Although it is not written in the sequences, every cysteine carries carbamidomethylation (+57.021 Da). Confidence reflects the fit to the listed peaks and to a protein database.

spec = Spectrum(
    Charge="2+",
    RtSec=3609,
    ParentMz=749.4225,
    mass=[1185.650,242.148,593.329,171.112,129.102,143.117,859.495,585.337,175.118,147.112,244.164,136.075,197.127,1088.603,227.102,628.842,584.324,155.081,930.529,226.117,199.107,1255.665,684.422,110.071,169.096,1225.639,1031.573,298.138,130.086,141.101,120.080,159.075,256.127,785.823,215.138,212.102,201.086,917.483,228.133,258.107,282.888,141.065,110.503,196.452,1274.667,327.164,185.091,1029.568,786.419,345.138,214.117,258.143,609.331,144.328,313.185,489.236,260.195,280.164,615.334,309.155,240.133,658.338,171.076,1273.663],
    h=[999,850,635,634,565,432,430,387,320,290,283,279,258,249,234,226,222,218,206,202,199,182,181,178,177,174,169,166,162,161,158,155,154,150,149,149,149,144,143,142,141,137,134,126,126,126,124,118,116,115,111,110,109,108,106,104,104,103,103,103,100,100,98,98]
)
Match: VAAAPGTAGGASIVTVR (very strong, 99%)
Chemical formula: C64H112N20O21
Calculated monoisotopic mass: 1496.8311 Da
Mass error: -0.4 ppm
Share of listed intensity explained: 44%
Bonds covered: 8 of 16
Protein match: Fibronectin type-III domain-containing protein (LOC115584692, A0A671XID1)
Taxon: Sparus aurata
Labelled peaks:
- y1 +R, 175.118
- y9, 859.495
- y10 +A, 930.529
- y11 +T, 1031.573
- y12 +G, 1088.603
- y13 +P, 1185.650
- y13^2, 593.329
- y14^2 +A, 628.842
- b2 +VA, 171.112
- b3 +A, 242.148
- b4 +A, 313.185
- y13-H2O^2, 584.324
- a2, 143.117
- internal-AAA, 214.117
- internal-APG, 226.117
- internal-AAP, 240.133
- internal-PGT, 256.127
- internal-APGT, 327.164

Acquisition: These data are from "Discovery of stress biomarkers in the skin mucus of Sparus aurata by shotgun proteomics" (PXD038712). Sampled organism(s): Sparus aurata. Sample conditions: material: skin mucus; treatment: repeated net-handling. Protease for the digest: trypsin. Spectrometer: Q Exactive.